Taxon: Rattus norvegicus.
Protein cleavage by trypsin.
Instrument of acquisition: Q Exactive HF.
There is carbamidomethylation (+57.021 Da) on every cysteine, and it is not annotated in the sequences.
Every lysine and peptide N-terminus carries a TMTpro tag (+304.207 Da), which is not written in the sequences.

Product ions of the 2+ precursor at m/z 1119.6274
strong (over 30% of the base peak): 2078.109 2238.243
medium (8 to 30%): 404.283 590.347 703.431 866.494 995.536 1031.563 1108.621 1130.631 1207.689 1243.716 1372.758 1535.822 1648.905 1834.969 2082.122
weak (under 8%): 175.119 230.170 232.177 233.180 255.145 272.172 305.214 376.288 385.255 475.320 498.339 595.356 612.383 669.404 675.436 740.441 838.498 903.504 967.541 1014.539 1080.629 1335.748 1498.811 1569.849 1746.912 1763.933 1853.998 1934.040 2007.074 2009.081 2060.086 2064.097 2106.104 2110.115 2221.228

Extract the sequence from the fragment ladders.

Given a precursor m/z of 1119.6274 and a charge of 2+, the neutral mass equals 2237.240 Da.

From a start of water plus a proton (19.018), the y ions read from the C-terminal end:
y1 175.119: +156.101 = R
y2 272.172: +97.053 = P
y3 385.255: +113.083 = L/I
y4 498.339: +113.084 = L/I
y5 612.383: +114.044 = N
y6 669.404: +57.021 = G
y7 740.441: +71.037 = A
y8 903.504: +163.063 = Y
y9 1031.563: +128.059 = Q
y10 1130.631: +99.068 = V
y11 1243.716: +113.085 = L/I
y12 1372.758: +129.042 = E
y13 1535.822: +163.064 = Y
y14 1648.905: +113.083 = L/I
y15 1763.933: +115.028 = D
y16 1834.969: +71.036 = A
Between the last y ion and the whole peptide (MH+): 403.28 = V with the terminal +304.21

Starting from a proton (1.007), the b series reads from the N-terminus:
b1 404.283: +403.276 = V with the terminal +304.21
b2 475.320: +71.037 = A
b3 590.347: +115.027 = D
b4 703.431: +113.084 = L/I
b5 866.494: +163.063 = Y
b6 995.536: +129.042 = E
b7 1108.621: +113.085 = L/I
b8 1207.689: +99.068 = V
b9 1335.748: +128.059 = Q
b10 1498.811: +163.063 = Y
b11 1569.849: +71.038 = A
b ion 1853.998: +284.149 = possibly Q + R (order not shown)
Difference between MH+ less water and the last b ion: 366.24 = an unassigned stretch

The matched peptide reads VADLYELVQYAGNIIPR and has a calculated mass of 2237.238 Da. The steps do not tell L from I, so the letters chosen there are not shown by the ladders.

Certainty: 99%
Fragment matches: 175.12 (y1) | 272.17 (y2) | 385.26 (y3) | 498.34 (y4) | 612.38 (y5) | 669.40 (y6) | 740.44 (y7) | 903.50 (y8) | 1031.56 (y9) | 1130.63 (y10) | 1243.72 (y11) | 1372.76 (y12) | 1535.82 (y13) | 1648.91 (y14) | 1763.93 (y15) | 1834.97 (y16) | 404.28 (b1) | 475.32 (b2) | 590.35 (b3) | 703.43 (b4) | 866.49 (b5) | 995.54 (b6) | 1108.62 (b7) | 1207.69 (b8) | 1335.75 (b9) | 1498.81 (b10) | 1569.85 (b11) | 1854.00 (b14) | 255.15 (y2-NH3) | 595.36 (y5-NH3) | 1014.54 (y9-NH3) | 1746.91 (y15-NH3) | 376.29 (a1) | 675.44 (a4) | 838.50 (a5) | 967.54 (a6) | 1080.63 (a7) | 2238.24 (p) | 305.21 (cleaved tag)